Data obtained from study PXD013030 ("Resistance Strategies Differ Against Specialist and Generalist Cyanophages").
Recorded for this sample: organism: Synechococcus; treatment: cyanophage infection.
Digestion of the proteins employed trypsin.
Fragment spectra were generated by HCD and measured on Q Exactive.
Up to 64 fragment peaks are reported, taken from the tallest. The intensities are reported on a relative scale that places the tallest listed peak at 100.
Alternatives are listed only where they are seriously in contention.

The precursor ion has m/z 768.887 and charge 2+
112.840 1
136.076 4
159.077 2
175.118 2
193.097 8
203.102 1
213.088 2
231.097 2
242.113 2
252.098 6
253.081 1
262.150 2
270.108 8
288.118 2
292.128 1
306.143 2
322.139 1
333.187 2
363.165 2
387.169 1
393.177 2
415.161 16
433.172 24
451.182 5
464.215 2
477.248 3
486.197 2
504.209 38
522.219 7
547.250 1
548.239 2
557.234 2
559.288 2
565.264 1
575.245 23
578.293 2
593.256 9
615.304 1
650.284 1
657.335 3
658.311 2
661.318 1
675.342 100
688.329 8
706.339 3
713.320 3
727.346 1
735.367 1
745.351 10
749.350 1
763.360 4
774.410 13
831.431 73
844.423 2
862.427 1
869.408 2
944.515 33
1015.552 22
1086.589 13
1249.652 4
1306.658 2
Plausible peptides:
1. E[Carbamidomethyl]TYAALGVPTGSASR (confidence 0.30)
2. [Carbamidomethyl]-ETYAALGVPTGSASR (confidence 0.30)
Positional isomers that this scan does not fully resolve.
Peak annotations (first sequence):
immonium Y 136.076
a1 159.077
y1 175.118
y2 262.150
b2-H2O 270.108
b2 288.118
internal YAA 306.143
y3 333.187
b3-H2O 433.172
b3 451.182
b4-H2O 504.209
b4 522.219
a5 565.264
b5-H2O 575.245
y6 578.293
b5 593.256
y7-H2O 657.335
y7-NH3 658.311
y7 675.342
b6-H2O 688.329
b6 706.339
a7 735.367
b7-H2O 745.351
b7 763.360
y8 774.410
y9 831.431
b8-H2O 844.423
b8 862.427
y10 944.515
y11 1015.552
y12 1086.589
y13 1249.652